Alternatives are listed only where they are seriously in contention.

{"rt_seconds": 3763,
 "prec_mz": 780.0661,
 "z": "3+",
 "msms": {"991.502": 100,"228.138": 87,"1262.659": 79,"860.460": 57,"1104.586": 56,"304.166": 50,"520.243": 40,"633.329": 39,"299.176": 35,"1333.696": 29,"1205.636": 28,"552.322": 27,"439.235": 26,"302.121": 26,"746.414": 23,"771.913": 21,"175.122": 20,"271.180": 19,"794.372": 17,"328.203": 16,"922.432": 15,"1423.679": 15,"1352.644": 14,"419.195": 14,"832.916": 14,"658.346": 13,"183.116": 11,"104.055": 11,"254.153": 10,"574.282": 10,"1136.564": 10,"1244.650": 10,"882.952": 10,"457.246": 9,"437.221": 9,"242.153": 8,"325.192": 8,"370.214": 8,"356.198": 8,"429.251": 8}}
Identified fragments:
ion	m/z
y1	175.122
y3	437.221
y4	574.282
y6	794.372
y7	922.432
y9	1136.564
y11	1352.644
y12	1423.679
y15++	832.916
b3-H2O	302.121
Imm-M	104.055
Best candidate: MSTLAAVGAIASETIQGYHFDR
How sure: 0.90
Other contenders: n/a
Theoretical neutral mass: 2337.1423 Da
Error: +14.6 ppm
Intensity explained: 16%
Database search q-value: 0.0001
Protein match: DeoR/GlpR transcriptional regulator (fruR, A0A1D2KVH2)
Protein positions: 145-166
Observed mass: 2337.176 Da
Probably mixed in: AGVAGTLMNLLTDER (2+, m/z 780.92): b3 228.138, b4 299.176, y2 304.166, b5 356.198, y3 419.195, b6 457.246, y4 520.243, y5 633.329, y6 746.414, y7 860.460, y8 991.502, y9 1104.586, y10 1205.636, y11 1262.659, y12 1333.696

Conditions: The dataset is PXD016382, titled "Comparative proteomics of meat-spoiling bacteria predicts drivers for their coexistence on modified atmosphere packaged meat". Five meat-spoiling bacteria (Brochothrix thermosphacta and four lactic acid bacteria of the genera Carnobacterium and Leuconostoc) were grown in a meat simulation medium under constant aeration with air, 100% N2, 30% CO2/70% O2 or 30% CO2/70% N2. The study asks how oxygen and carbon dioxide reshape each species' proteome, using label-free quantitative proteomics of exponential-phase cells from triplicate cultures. The sample: material: bacterial cells; medium: meat simulation medium; time: exponential growth phase. Proteolysis: trypsin. Recorded with HCD fragmentation (instrument: Q Exactive HF-X).